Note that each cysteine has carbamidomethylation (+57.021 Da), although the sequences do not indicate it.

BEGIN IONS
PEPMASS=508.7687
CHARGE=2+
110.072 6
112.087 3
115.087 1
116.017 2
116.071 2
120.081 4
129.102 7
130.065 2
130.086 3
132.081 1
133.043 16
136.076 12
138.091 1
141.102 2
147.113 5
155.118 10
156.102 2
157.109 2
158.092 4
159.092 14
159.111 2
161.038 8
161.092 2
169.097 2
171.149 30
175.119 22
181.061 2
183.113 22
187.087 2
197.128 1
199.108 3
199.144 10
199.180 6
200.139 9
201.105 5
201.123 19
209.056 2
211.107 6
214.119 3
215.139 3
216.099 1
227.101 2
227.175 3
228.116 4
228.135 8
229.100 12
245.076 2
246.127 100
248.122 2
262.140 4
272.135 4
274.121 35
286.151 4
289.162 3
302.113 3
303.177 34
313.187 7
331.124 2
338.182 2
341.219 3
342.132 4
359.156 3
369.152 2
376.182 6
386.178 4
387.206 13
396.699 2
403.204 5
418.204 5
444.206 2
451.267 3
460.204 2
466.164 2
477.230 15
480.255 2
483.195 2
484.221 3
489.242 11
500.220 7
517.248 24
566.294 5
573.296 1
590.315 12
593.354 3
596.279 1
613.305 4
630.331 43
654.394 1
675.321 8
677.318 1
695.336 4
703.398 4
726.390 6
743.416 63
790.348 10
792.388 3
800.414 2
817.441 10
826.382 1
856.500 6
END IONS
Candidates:
* CLLLNNNR | almost certain
Modifications: only the fixed ones
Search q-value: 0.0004
Neutral mass: 1015.523 Da
Stretches of unproven order: none
Marked peaks: 112.09 (Imm-R-NH3), 133.04 (a1), 157.11 (y1-H2O), 158.09 (y1-NH3), 175.12 (y1), 199.18 (internal LL-CO), 200.14 (internal LN-CO), 227.18 (internal LL), 228.14 (internal LN), 246.13 (a2), 272.14 (y2-NH3), 274.12 (b2), 289.16 (y2), 341.22 (internal LLN), 386.18 (y3-NH3), 387.21 (b3), 403.20 (y3), 500.22 (y4-NH3), 517.25 (y4), 613.31 (y5-NH3), 630.33 (y5), 726.39 (y6-NH3), 743.42 (y6), 856.50 (y7)

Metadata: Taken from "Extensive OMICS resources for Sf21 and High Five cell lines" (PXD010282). The study's record names Spodoptera frugiperda and Trichoplusia ni. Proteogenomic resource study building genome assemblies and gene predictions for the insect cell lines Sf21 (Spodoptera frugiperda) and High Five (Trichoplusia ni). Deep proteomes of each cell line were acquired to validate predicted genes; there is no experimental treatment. The sample: strain: Sf21; material: cells; extract: tryptic peptides, high pH reversed-phase prefractionated; method: MaxQuant Andromeda peak list, HCD FTMS. Digestion protease: trypsin. Fragment peaks have been charge-reduced to 1+ wherever their charge could be determined.